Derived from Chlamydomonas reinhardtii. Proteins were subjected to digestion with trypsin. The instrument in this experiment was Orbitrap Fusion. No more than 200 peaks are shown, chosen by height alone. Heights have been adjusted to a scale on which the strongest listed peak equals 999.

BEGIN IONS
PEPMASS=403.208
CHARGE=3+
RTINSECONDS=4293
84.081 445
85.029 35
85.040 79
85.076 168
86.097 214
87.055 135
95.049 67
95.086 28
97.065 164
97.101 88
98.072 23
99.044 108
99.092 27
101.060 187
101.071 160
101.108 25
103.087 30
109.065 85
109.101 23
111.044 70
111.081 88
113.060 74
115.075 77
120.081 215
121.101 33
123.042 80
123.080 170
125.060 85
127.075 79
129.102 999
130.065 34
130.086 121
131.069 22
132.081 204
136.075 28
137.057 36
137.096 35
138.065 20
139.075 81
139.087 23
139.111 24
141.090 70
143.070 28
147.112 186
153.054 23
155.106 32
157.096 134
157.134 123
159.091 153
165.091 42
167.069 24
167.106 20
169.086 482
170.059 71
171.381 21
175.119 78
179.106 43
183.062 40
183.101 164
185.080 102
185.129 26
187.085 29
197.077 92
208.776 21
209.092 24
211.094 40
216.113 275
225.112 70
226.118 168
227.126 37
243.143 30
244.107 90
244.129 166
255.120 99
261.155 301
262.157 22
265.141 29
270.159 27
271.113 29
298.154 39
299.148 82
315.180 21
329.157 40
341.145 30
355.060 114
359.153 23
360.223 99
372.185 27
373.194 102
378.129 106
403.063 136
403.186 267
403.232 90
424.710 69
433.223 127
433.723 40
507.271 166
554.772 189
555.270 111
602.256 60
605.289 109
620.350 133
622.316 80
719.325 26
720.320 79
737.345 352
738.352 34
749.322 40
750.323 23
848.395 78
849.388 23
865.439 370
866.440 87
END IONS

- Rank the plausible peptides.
  VGWKDDFVNK (99%)

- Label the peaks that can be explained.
  84.081 = Imm-K-NH3; 87.055 = Imm-N; 101.108 = Imm-K; 120.081 = Imm-F; 129.102 = a2; 130.086 = y1-NH3; 139.087 = b2-H2O; 147.112 = y1; 157.096 = b2; 159.091 = Imm-W; 243.143 = y2-H2O; 244.129 = y2-NH3; 261.155 = y2; 262.157 = y2 isotope; 315.180 = a3; 359.153 = internal-KDD; 360.223 = y3; 378.129 = internal-DDF; 424.710 = y7-NH3 2+; 433.223 = y7 2+; 433.723 = y7 2+ isotope; 554.772 = y9 2+; 555.270 = y9 2+ isotope; 605.289 = y5-NH3; 622.316 = y5; 720.320 = y6-NH3; 737.345 = y6; 738.352 = y6 isotope; 848.395 = b7; 865.439 = y7; 866.440 = y7 isotope

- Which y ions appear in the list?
  y1, y2, y3, y5, y6, y7 and y9.

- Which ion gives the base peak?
  m/z 129.102 is due to a2, that is, the first 2 residues (VG), charge 1+, minus CO.